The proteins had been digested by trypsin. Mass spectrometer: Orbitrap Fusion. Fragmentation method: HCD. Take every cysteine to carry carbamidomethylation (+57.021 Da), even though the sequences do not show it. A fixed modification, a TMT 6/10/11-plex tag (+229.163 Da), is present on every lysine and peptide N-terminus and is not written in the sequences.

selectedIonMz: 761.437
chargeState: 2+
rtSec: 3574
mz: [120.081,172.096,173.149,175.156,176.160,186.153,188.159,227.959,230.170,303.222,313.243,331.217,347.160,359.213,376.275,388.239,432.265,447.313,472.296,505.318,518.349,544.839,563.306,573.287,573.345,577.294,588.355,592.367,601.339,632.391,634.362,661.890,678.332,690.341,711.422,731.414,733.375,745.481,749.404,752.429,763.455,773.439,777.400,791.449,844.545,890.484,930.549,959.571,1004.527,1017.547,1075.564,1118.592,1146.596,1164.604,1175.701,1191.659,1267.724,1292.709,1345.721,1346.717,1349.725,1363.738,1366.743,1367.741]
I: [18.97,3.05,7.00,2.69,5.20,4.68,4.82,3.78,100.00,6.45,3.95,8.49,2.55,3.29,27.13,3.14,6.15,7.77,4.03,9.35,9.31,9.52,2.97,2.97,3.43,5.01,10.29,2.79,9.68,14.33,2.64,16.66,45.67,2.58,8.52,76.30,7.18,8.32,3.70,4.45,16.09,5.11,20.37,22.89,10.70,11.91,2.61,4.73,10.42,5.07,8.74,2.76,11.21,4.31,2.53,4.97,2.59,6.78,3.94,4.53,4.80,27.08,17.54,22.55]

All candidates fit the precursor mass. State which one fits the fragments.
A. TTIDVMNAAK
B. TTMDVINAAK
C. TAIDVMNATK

B fits best. Matched ions (b and y): 11 for A, 17 for B and 4 for C.

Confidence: very high, 99%
Ion assignments:
  230.170 intact tag
  303.222 a_1
  331.217 b_1
  376.275 y_1
  432.265 b_2
  447.313 y_2
  518.349 y_3
  563.306 b_3
  632.391 y_4
  678.332 b_4
  745.481 y_5
  749.404 a_5
  752.429 parent-H2O 2+
  777.400 b_5
  844.545 y_6
  890.484 b_6
  959.571 y_7
  1004.527 b_7
  1075.564 b_8
  1146.596 b_9
  1191.659 y_9